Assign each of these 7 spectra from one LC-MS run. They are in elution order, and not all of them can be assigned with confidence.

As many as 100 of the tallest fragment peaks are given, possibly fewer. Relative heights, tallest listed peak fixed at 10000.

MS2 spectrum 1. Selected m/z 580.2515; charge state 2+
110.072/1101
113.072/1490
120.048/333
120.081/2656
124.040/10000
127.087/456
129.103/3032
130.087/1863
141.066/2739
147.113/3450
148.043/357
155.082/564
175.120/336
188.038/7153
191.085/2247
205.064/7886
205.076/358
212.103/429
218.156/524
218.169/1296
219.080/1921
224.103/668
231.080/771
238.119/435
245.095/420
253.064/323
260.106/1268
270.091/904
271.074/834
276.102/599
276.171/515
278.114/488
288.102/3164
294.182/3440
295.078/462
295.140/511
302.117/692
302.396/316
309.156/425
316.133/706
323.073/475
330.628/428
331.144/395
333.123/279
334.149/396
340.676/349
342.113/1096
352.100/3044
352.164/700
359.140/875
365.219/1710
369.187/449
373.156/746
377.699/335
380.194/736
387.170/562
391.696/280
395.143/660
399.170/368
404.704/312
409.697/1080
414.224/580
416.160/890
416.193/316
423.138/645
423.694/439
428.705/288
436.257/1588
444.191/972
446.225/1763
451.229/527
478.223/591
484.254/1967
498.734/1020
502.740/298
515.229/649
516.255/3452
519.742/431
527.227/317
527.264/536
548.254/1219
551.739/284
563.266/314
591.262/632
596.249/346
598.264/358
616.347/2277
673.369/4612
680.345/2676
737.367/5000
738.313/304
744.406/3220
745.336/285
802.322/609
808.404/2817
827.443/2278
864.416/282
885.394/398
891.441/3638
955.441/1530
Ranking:
- GMM(diox)AGPM(ox)AAFK (prob. 0.75)
- GM(diox)MAGPM(ox)AAFK (prob. 0.10)
Marked peaks under the best match: 737.367: y7 | 673.369: y7-CH4SO | 147.113: y1 | 294.182: y2 | 744.406: y8-CH4SO | 352.100: b3 | 129.103: y1-H2O | 808.404: y8 | 680.345: y6 | 120.081: Imm-F | 616.347: y6-CH4SO | 130.087: y1-NH3 | 365.219: y3 | 436.257: y4 | 548.254: precursor-CH4SO++ | 373.156: AGPM(ox) internal | 316.133: PM(ox)A internal | 302.117: GPM(ox) internal | 395.143: a4 | 423.138: b4 | 802.322: b9-CH4SO | 387.170: PM(ox)AA internal | 276.171: y2-H2O | 369.187: y7++ | 519.742: y10-CH4SO++ | 340.676: y6++ | 404.704: y8++ | 551.739: y10++

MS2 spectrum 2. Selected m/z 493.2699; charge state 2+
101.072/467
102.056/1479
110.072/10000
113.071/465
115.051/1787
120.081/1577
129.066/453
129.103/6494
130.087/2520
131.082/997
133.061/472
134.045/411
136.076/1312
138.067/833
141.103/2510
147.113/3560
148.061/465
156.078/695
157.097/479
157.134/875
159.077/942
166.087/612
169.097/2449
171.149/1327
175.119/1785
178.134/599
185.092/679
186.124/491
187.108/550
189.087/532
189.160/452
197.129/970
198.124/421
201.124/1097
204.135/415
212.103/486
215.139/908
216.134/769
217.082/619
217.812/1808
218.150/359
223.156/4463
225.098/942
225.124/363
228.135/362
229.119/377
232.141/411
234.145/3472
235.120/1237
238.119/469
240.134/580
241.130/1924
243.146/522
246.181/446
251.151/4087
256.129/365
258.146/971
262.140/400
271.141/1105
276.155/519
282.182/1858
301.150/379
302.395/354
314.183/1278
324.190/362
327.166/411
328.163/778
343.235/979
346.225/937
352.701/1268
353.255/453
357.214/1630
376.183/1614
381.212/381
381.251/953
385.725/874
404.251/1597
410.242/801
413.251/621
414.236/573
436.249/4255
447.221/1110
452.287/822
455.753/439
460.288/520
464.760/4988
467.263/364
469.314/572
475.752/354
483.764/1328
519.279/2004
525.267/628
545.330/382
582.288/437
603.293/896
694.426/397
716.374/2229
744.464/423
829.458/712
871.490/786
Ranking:
- ASPALVAK(gg)D (prob. 0.70)
- something unlisted (prob. 0.30)
Marked peaks: 376.183: y2 | 447.221: y3 | 131.082: a2 | 159.077: b2 | 414.236: y7++ | 238.119: b3-H2O | 134.045: y1 | 327.166: b4 | 256.129: b3 | 228.135: a3

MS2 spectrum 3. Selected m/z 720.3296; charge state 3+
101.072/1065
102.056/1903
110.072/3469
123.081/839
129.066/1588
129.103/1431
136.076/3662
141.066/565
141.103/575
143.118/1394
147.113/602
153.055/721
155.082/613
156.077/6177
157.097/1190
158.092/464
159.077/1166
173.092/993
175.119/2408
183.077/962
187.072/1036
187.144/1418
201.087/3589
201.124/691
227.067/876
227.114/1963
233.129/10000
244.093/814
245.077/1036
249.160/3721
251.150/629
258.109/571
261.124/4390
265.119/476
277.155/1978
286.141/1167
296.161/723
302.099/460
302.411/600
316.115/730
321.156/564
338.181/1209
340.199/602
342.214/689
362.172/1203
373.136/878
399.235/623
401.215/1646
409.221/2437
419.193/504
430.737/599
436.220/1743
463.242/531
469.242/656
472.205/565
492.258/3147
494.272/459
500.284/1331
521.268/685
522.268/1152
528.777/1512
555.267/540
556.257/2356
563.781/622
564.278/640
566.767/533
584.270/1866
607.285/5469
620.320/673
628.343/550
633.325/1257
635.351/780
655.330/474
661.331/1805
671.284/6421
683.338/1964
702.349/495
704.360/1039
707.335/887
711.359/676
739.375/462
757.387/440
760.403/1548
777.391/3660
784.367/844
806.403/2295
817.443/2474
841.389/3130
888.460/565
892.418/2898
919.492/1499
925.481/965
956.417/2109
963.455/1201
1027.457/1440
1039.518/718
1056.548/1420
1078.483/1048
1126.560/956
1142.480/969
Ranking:
- PYTGK(gg)VGAEDADGIDM(ox)AYR (prob. 0.99)
Marked peaks: 233.129: a2 | 671.284: y5 | 607.285: y5-CH4SO | 261.124: b2 | 136.076: Imm-Y | 777.391: y7-CH4SO | 492.258: y4-CH4SO | 841.389: y7 | 892.418: y8-CH4SO | 409.221: y3 | 175.119: y1 | 556.257: y4 | 956.417: y8 | 102.056: Imm-E | 661.331: b5 | 436.220: b8-NH3++ | 401.215: TGK(gg) internal | 760.403: b6 | 1027.457: y9 | 500.284: TGK(gg)V internal | 338.181: y2 | 362.172: b3 | 963.455: y9-CH4SO | 286.141: DGI internal | 1078.483: y10-CH4SO | 1142.480: y10 | 373.136: GAED internal | 784.367: y6 | 244.093: ADG internal | 316.115: AED internal | 564.278: YTGK(gg) internal | 399.235: GK(gg)V internal | 258.109: GAE internal | 888.460: b8 | 321.156: y2-NH3 | 566.767: b10++ | 419.193: b4 | 158.092: y1-NH3 | 302.099: DAD internal

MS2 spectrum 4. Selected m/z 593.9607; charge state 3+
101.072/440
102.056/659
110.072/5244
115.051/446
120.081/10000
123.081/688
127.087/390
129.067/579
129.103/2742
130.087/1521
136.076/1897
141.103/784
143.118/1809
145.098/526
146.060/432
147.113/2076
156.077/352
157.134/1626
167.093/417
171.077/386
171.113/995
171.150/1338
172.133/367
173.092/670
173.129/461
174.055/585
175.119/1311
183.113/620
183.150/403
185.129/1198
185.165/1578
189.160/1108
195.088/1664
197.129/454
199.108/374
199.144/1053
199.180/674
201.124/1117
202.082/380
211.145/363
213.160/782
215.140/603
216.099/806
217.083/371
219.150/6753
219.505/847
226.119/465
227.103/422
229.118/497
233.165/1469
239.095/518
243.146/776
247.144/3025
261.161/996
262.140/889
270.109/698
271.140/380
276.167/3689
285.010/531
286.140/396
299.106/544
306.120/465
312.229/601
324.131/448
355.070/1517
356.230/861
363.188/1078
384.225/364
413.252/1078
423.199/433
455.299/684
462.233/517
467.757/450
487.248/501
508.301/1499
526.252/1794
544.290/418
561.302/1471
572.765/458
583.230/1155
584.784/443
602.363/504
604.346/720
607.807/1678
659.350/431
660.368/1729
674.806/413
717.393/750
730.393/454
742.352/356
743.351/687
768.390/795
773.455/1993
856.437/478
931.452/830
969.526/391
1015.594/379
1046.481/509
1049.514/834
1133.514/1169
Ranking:
- VFLATNSDYK(gg)YTDK as its M+1 isotope (prob. 0.99)
Marked peaks: 120.081: Imm-F | 219.150: a2 | 247.144: b2 | 129.103: y1-H2O | 147.113: y1 | 136.076: Imm-Y | 526.252: y4 | 130.087: y1-NH3 | 1133.514: y8 | 363.188: y3 | 413.252: b4-H2O | 262.140: y2 | 931.452: y6 | 768.390: y5 | 173.092: y3-H2O++ | 1046.481: y7 | 674.806: y10++

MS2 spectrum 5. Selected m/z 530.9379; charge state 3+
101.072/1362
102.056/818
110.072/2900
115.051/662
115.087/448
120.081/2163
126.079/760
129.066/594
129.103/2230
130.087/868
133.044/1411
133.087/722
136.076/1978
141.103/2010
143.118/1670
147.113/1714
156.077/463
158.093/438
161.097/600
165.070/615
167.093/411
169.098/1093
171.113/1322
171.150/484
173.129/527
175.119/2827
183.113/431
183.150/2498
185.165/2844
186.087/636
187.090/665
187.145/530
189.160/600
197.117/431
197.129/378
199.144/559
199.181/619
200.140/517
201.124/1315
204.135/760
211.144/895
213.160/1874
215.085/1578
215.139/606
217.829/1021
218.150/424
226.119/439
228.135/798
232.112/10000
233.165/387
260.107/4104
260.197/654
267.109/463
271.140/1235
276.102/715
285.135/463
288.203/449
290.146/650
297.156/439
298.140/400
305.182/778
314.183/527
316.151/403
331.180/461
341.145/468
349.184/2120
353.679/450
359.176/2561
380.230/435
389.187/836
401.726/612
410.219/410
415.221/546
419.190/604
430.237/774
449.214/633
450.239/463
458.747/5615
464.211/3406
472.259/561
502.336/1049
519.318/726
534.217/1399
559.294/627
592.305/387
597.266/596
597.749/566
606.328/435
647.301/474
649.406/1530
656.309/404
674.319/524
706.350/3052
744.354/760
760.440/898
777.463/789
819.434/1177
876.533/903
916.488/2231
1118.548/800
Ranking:
- C(cam)VVLSDPLK(gg)DSSR as its M+1 isotope (prob. 0.99)
Marked peaks: 232.112: a2 | 458.747: y7++ | 260.107: b2 | 464.211: y4 | 706.350: y5 | 175.119: y1 | 359.176: b3 | 916.488: y7 | 349.184: y3 | 133.044: a1 | 819.434: y6 | 1118.548: y9 | 559.294: b5 | 472.259: b4 | 415.221: VLSD internal | 674.319: b6 | 331.180: a3 | 353.679: y5++ | 158.093: y1-NH3 | 410.219: y6++ | 656.309: b6-H2O | 316.151: LSD internal | 298.140: LSD-H2O internal

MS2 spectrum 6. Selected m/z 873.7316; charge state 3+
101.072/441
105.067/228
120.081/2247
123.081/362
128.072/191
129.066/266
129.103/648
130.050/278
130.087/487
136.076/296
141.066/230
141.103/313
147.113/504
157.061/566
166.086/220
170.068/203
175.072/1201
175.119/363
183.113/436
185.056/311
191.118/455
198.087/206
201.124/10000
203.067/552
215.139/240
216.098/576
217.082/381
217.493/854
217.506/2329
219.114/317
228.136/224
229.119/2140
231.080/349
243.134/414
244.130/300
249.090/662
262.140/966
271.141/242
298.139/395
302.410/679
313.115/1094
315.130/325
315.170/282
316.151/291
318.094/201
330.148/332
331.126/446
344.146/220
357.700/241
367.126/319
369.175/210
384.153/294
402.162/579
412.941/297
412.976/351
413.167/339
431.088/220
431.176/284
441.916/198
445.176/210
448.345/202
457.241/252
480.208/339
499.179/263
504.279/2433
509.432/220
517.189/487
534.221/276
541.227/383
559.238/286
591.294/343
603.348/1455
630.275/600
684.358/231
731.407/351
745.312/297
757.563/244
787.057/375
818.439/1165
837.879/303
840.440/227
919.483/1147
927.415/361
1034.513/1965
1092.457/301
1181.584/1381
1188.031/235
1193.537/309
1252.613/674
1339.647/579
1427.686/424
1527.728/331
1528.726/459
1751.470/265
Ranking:
- DLN(deam)SQADSLM(ox)TSSAFDTSQVK(gg)DK (prob. 0.90)
Marked peaks: 201.124: a2 | 504.279: y3 | 120.081: Imm-F | 229.119: b2 | 1034.513: y8 | 603.348: y4 | 1181.584: y9 | 175.072: SS internal | 818.439: y6 | 919.483: y7 | 313.115: N(deam)SQ-H2O internal | 262.140: y2 | 1252.613: y10 | 249.090: M(ox)T internal | 129.103: y1-H2O | 630.275: b6 | 1339.647: y11 | 402.162: N(deam)SQA internal | 216.098: SQ internal | 157.061: SS-H2O internal | 203.067: N(deam)S internal | 147.113: y1 | 130.087: y1-NH3 | 1528.726: y13 M+1 | 191.118: AF-CO internal | 331.126: N(deam)SQ internal | 101.072: Imm-Q | 541.227: b5-H2O | 217.082: DT internal | 927.415: b9-H2O | 731.407: y5 | 231.080: M(ox)T-H2O internal | 591.294: y9++ | 413.167: b4-H2O | 1527.728: y13 | 315.130: QAD internal | 219.114: AF internal | 185.056: N(deam)S-H2O internal | 1092.457: b10 | 244.130: y2-H2O | 316.151: a3 | 559.238: b5 | 431.176: b4 | 315.170: SQV internal | 457.241: VK(gg)D internal | 228.136: QV internal | 344.146: b3 | 198.087: SQ-H2O internal

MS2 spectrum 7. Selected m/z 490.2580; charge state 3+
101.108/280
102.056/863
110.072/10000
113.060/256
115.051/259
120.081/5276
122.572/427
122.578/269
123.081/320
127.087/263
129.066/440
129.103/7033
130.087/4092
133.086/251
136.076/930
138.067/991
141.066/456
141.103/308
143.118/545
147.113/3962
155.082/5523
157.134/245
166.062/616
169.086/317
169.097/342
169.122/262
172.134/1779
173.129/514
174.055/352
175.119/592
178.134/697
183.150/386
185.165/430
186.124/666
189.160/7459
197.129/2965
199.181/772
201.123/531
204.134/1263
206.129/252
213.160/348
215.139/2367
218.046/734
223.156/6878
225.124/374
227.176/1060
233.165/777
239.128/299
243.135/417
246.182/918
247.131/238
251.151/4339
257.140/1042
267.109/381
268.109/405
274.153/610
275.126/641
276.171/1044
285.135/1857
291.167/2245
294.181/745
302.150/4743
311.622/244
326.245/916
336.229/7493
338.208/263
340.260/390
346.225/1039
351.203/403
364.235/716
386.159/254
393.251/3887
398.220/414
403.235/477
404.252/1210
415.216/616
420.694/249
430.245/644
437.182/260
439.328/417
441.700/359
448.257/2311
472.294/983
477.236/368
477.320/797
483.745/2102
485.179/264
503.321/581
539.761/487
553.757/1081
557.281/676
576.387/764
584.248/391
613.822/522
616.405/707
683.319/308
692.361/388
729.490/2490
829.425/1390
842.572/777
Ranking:
- ELLFHHEW(diox)VVK (prob. 0.85)
- something unlisted (prob. 0.15)
Marked peaks: 110.072: Imm-H | 129.103: y1-H2O | 120.081: Imm-F | 130.087: y1-NH3 | 147.113: y1 | 215.139: a2 | 483.745: y7++ | 829.425: y6 | 553.757: b8-H2O++ | 246.182: y2 | 102.056: a1 | 557.281: y8++ | 415.216: y6++ | 613.822: y9++ | 173.129: y3++ | 243.135: b2 | 398.220: LFH internal | 584.248: HEW(diox)V internal | 692.361: y5 | 225.124: b2-H2O | 101.108: Imm-K | 485.179: HEW(diox) internal | 338.208: b3-H2O

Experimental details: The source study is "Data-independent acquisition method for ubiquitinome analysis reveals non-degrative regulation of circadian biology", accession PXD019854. Taxon: Homo sapiens. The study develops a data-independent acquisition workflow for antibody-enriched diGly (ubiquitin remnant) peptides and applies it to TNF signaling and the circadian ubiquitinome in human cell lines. Digest: trypsin. The peptide ions were fragmented by HCD; the mass spectrometer was Q Exactive.